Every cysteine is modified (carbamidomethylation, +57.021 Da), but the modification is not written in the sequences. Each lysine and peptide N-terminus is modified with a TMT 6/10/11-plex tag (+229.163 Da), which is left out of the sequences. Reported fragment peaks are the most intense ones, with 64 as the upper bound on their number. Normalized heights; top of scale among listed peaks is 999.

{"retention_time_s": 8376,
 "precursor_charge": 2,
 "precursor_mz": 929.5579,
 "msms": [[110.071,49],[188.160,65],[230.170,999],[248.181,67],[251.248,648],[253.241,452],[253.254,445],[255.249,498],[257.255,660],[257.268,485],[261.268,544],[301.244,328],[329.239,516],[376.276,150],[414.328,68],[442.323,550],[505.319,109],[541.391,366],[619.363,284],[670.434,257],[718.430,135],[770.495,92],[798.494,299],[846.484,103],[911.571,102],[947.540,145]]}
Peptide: VLVEQLTGAVNEK
Confidence in the match: 99%
PTMs: only the fixed ones
Calculated mass: 1857.0977 Da
Bonds covered: 11 of 12
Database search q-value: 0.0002
Residues the ladder does not order: G8-A9
Peak annotations: 230.170 (tag ion); 442.323 (b2); 329.239 (b1); 541.391 (b3); 301.244 (a1); 798.494 (b5); 619.363 (y3); 670.434 (b4); 376.276 (y1); 947.540 (y7); 718.430 (y4); 505.319 (y2); 846.484 (y6); 911.571 (b6); 770.495 (a5); 414.328 (a2)

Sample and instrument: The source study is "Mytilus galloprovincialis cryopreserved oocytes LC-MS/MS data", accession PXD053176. The sample was obtained from Mytilus galloprovincialis. The sample: material: oocytes; multiplexed conditions: seawater control, DMSO 1.5 M, ethylene glycol 1.5 M, each cryoprotectant with flash freezing or monitored slow freezing; fraction: 6. The sample was digested using trypsin. Recorded on LTQ Orbitrap Elite.